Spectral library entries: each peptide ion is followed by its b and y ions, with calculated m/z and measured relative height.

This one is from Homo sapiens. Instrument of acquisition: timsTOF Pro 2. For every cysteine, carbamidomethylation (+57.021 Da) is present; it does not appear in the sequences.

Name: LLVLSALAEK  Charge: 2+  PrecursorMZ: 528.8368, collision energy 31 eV
    326.244/48.66% <b3+>
    439.328/31.03% <b4+>
    460.277/31.42% <y4+>
    531.314/19.15% <y5+>
    618.346/100.00% <y6+>
    731.430/21.46% <y7+>
    830.498/32.57% <y8+>
    943.582/18.77% <y9+>

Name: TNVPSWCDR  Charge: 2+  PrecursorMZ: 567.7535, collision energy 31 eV
    450.177/50.00% <y3+>
    636.256/7.69% <y4+>
    723.288/38.84% <y5+>
    820.341/100.00% <y6+>
    919.409/34.23% <y7+>
    1033.452/20.00% <y8+>

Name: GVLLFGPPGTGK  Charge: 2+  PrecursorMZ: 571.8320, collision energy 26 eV
    270.181/32.32% <b3+>
    383.265/75.29% <b4+>
    530.334/24.72% <b5+>
    556.309/67.68% <y6+>
    587.355/52.49% <b6+>
    613.330/68.46% <y7+>
    760.399/100.00% <y8+>
    873.483/57.81% <y9+>
    986.567/32.32% <y10+>

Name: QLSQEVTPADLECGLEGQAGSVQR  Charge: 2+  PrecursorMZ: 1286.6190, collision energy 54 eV
    457.241/79.64% <b4+>
    586.283/73.44% <b5+>
    617.337/63.72% <y6+>
    685.352/90.28% <b6+>
    786.399/65.48% <b7+>
    802.417/46.02% <y8+>
    883.452/100.00% <b8+>
    1101.565/69.04% <y11+>

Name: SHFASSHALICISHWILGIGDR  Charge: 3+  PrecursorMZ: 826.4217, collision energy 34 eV
    225.098/100.00% <b2+>
    372.167/52.98% <b3+>
    443.204/77.83% <b4+>
    517.273/48.12% <y5+>
    530.236/64.84% <b5+>
    606.285/92.43% <b11++>
    630.357/30.27% <y6+>
    706.343/51.37% <b13++>
    713.867/60.01% <y12++>
    743.441/32.98% <y7+>
    774.872/82.18% <b14++>
    825.364/51.90% <b8+>
    826.951/82.18% <y14++>
    867.912/80.52% <b15++>
    929.520/57.86% <y8+>
    1018.031/99.46% <y18++>
    1053.549/66.50% <y19++>
    1066.579/47.02% <y9+>
    1127.083/73.54% <y20++>
    1152.073/97.31% <b21++>
    1211.563/53.52% <b11+>
    1266.695/52.98% <y11+>

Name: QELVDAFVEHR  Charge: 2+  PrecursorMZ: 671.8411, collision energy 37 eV
    258.108/13.18% <b2+>
    312.178/34.40% <y2+>
    371.193/27.32% <b3+>
    441.220/47.27% <y3+>
    540.289/76.86% <y4+>
    585.288/36.01% <b5+>
    656.325/30.54% <b6+>
    687.357/90.33% <y5+>
    758.394/100.00% <y6+>
    803.393/30.22% <b7+>
    873.421/85.84% <y7+>
    902.462/21.22% <b8+>
    972.490/63.96% <y8+>
    1085.574/29.59% <y9+>
    1214.616/13.50% <y10+>

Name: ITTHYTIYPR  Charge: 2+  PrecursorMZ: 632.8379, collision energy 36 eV
    435.235/58.40% <y3+>
    453.246/41.63% <b4+>
    548.319/51.46% <y4+>
    616.309/12.14% <b5+>
    649.367/100.00% <y5+>
    812.430/86.13% <y6+>
    949.489/57.81% <y7+>
    1050.537/57.81% <y8+>

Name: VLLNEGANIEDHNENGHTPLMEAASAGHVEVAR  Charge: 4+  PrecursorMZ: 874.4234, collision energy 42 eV
    326.244/43.95% <b3+>
    355.701/90.67% <y6++>
    384.212/78.56% <y7++>
    419.730/65.92% <y8++>
    440.287/53.86% <b4+>
    474.267/78.03% <y4+>
    573.336/28.56% <y5+>
    598.805/93.41% <y12++>
    653.325/100.00% <b12++>
    767.416/35.16% <y7+>
    769.393/56.05% <y15++>
    838.453/81.30% <y8+>
    925.485/20.87% <y9+>
    928.930/64.84% <b17++>
    979.454/29.66% <b18++>
    996.522/21.97% <y10+>
    1067.559/22.52% <y11+>
    1095.521/59.33% <y21++>
    1196.602/36.82% <y12+>
    1286.086/54.39% <y24++>
    1342.628/43.95% <y25++>
    1537.779/79.69% <y15+>

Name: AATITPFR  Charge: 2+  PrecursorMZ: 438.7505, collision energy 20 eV
    419.240/100.00% <y3+>
    520.288/89.55% <y4+>
    633.372/25.27% <y5+>
    734.420/53.86% <y6+>
    805.457/30.22% <y7+>

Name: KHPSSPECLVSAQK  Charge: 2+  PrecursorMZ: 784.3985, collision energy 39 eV
    433.241/55.76% <y4+>
    645.393/73.78% <y6+>
    763.373/78.71% <b7+>
    1118.551/54.93% <y10+>
    1205.583/7.38% <y11+>
    1293.626/45.09% <b12+>
    1302.636/100.00% <y12+>

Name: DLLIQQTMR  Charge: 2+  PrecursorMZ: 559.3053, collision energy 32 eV
    306.159/48.97% <y2+>
    342.202/40.41% <b3+>
    407.207/25.68% <y3+>
    535.266/67.14% <y4+>
    663.324/71.58% <y5+>
    711.404/30.47% <b6+>
    776.408/100.00% <y6+>
    889.492/38.35% <y7+>
    943.492/13.01% <b8+>